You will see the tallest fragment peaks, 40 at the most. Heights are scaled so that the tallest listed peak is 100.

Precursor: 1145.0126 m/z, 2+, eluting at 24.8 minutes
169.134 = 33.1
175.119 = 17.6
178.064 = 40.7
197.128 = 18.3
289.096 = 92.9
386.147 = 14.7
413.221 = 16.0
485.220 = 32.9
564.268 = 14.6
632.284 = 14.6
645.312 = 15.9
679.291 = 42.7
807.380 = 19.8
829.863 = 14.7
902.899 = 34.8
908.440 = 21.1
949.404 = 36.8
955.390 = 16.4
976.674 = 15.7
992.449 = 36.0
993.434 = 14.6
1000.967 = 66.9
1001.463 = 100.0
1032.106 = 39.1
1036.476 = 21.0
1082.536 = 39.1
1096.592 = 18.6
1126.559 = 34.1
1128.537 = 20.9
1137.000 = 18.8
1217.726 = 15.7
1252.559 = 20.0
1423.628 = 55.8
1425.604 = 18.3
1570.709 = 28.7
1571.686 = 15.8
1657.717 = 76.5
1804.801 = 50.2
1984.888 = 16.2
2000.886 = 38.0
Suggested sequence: C[Carbamidomethyl]QPVFSFGNSEQTKDENSSK [99%]
Error: +4.0 ppm | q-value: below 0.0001 | From protein: Nuclear pore complex protein Nup153 (NUP153, P49790) | Residues: 1129-1148 | Species: Homo sapiens | Observed mass: 2288.011 Da | Order not fixed by the main ion series: C1-Q2, G8-N9, S10-E11, E16-K20
Peaks accounted for:
| m/z | ion |
|---|---|
| 564.268 | y5+ |
| 679.291 | y6+ |
| 807.380 | y7+ |
| 908.440 | y8+ |
| 1036.476 | y9+ |
| 1252.559 | y11+ |
| 1423.628 | y13+ |
| 1570.709 | y14+ |
| 1657.717 | y15+ |
| 1804.801 | y16+ |
| 902.899 | y16++ |
| 2000.886 | y18+ |
| 1000.967 | y18++ |
| 289.096 | b2+ |
| 386.147 | b3+ |
| 485.220 | b4+ |
| 632.284 | b5+ |
| 992.449 | y18-NH3++ |
| 169.134 | internal PV-CO |
| 197.128 | internal PV |
| 1001.463 | y18++ isotope |

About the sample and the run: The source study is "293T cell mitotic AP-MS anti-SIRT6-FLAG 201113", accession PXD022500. Sample origin: Homo sapiens. Recorded for this sample: strain: HEK293T; material: cells; treatment: paclitaxel (mitotic arrest); time: mitosis; medium: DMEM with 10% fetal bovine serum; extract: anti-FLAG immunoprecipitation, in-gel digest. The proteins underwent trypsin digestion. Spectra were recorded on Q Exactive HF using HCD fragmentation.